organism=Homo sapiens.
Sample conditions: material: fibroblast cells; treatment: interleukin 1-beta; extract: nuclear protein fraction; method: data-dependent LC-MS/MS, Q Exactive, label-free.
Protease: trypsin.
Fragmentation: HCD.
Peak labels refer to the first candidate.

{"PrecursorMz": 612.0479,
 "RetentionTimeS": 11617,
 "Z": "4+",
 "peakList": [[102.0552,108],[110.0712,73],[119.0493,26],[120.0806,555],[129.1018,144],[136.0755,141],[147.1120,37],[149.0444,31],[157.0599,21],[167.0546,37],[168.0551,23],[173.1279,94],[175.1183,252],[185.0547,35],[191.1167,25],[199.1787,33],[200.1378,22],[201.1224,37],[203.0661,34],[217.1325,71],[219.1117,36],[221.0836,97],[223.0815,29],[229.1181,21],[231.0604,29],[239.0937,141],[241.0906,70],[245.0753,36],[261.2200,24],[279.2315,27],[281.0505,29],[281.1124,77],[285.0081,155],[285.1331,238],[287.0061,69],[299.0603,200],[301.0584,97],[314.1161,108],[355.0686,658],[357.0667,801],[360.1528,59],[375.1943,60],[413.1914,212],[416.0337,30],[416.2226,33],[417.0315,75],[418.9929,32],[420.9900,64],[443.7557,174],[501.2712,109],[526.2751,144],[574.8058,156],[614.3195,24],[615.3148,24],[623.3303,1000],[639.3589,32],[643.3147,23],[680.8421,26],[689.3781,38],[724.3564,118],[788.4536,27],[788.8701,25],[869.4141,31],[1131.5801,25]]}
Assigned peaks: 102.0552 E immonium | 110.0712 H immonium | 120.0806 F immonium | 175.1183 y(1) | 185.0547 int(SD-H2O) | 201.1224 int(LD-CO) | 203.0661 int(SD) | 229.1181 int(LD) | 231.0604 int(DD) | 245.0753 int(DE) | 285.1331 b(2) | 360.1528 int(DPF) | 375.1943 y(3) | 413.1914 b(3) | 443.7557 y(7)(2+) | 501.2712 y(8)(2+) | 526.2751 b(4) | 574.8058 y(9)(2+) | 614.3195 y(10)-H2O(2+) | 623.3303 y(10)(2+) | 639.3589 b(5) | 643.3147 y(5)-NH3 | 680.8421 y(11)(2+) | 724.3564 y(12)(2+) | 788.8701 y(13)(2+) | 869.4141 b(7) | 1131.5801 y(9)-NH3
What it could be:
1. FHQLLDDESDPFDILREAER (0.99)
PTMs: none
Calculated monoisotopic mass: 2444.1608 Da
Bond coverage: 13 of 19
Protein match: Intracellular hyaluronan-binding protein 4 (HABP4, Q5JVS0)
Residues: 28-47
Residues the ladder does not order: F1-H2, I14-E17, A18-E19